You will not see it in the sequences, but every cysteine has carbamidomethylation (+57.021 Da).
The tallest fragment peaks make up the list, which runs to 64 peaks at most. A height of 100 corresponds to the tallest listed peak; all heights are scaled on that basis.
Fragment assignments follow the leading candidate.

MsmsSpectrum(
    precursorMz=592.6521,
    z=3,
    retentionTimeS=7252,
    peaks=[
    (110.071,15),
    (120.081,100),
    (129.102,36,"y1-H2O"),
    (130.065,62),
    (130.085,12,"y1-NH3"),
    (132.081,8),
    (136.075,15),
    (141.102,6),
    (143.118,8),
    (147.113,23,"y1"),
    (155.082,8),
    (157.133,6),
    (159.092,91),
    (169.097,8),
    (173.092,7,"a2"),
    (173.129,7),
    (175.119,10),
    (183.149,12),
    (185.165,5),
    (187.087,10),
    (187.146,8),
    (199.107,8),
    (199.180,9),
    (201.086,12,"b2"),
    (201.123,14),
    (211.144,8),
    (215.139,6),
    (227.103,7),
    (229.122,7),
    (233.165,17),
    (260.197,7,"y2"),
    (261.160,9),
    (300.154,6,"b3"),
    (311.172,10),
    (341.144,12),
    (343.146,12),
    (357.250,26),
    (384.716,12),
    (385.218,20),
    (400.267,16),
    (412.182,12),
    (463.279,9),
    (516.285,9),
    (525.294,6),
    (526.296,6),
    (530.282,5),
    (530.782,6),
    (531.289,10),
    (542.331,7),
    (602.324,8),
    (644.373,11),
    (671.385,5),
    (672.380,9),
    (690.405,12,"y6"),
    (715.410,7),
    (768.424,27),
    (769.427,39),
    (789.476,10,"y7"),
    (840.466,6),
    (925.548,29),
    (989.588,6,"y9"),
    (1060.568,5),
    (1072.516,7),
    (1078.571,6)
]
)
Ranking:
1. AEVVECVSLVELTSLK (90%)
Elemental formula: C77H134N18O27S | Precursor mass error: -2.4 ppm | Intensity explained: 14% | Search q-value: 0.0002 | Taxon: Mus musculus | Precursor neutral mass: 1774.934 Da | Order not shown by the fragments: A1-E2, V4-V7, S8-L9, E11-S14

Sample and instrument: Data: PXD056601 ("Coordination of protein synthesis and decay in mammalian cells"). The sample comes from Mus musculus. Protein cleavage by trypsin. The instrument was Orbitrap Exploris 480, and the fragmentation method was HCD.